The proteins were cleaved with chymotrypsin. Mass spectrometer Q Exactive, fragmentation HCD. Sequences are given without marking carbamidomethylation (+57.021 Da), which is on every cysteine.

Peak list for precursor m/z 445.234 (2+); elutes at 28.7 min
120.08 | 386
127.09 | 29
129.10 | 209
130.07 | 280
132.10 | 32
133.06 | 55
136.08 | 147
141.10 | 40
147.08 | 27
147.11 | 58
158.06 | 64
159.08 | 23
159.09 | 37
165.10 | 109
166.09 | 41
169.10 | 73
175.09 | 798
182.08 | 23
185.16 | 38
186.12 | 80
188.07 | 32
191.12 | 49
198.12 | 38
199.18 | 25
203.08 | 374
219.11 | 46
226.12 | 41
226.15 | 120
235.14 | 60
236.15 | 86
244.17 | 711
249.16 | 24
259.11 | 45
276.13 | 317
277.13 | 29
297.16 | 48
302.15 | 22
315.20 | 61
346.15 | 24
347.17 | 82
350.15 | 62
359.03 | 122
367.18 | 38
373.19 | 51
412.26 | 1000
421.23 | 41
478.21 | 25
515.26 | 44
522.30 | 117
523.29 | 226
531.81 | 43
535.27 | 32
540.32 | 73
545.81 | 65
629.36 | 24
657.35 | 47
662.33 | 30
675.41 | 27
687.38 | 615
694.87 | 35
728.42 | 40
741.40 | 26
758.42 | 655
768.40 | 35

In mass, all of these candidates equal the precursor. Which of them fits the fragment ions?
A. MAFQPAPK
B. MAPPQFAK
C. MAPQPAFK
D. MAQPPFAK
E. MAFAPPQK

Option A. b and y ions matched: 10 for A, 4 for B, 4 for C, 4 for D and 7 for E.

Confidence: almost certain, 99%
Ions assigned:
412.26 → y4
175.09 → a2
244.17 → y2
758.42 → y7
687.38 → y6
120.08 → F immonium
203.08 → b2
276.13 → FQ internal
523.29 → y5-NH3
129.10 → y1-H2O
226.15 → y2-H2O
347.17 → AFQ internal
540.32 → y5
169.10 → PA internal
350.15 → b3
315.20 → y3
147.11 → y1
373.19 → FQP internal
191.12 → AF-CO internal
297.16 → QPA internal
219.11 → AF internal
226.12 → QP internal
141.10 → PA-CO internal
198.12 → QP-CO internal
478.21 → b4